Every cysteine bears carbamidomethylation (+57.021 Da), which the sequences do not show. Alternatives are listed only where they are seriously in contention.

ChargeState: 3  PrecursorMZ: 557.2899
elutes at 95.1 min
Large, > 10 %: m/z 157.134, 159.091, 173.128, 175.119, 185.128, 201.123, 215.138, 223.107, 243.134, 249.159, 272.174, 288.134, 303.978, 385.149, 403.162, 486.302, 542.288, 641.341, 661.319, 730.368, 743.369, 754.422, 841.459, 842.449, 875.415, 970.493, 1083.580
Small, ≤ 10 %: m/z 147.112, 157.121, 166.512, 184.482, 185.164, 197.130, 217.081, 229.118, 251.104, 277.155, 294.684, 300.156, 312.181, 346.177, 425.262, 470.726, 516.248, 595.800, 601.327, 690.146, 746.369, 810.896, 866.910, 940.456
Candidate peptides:
1. AIDTWIESISELHR (prob. 99%)
Formula: C74H116N20O24
Error: +0.4 ppm
Bond coverage: 10 of 13
Ion assignments: [(175.12, "y1"), (312.18, "y2"), (425.26, "y3"), (641.34, "y5"), (754.42, "y6"), (841.46, "y7"), (970.49, "y8"), (1083.58, "y9"), (542.29, "y9^2"), (743.37, "y12^2"), (185.13, "b2"), (300.16, "b3"), (157.13, "a2"), (173.13, "internal SI-CO"), (201.12, "internal SI"), (215.14, "internal IE-CO"), (217.08, "internal DT"), (229.12, "internal ID"), (243.13, "internal IE"), (288.13, "internal TW"), (385.15, "internal DTW-H2O"), (403.16, "internal DTW"), (516.25, "internal IDTW"), (159.09, "W immonium")]

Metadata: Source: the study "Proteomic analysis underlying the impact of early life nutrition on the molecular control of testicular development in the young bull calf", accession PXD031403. Source organism: Bos taurus. Digestion was done with trypsin. Note that the data were acquired on Q Exactive with HCD fragmentation.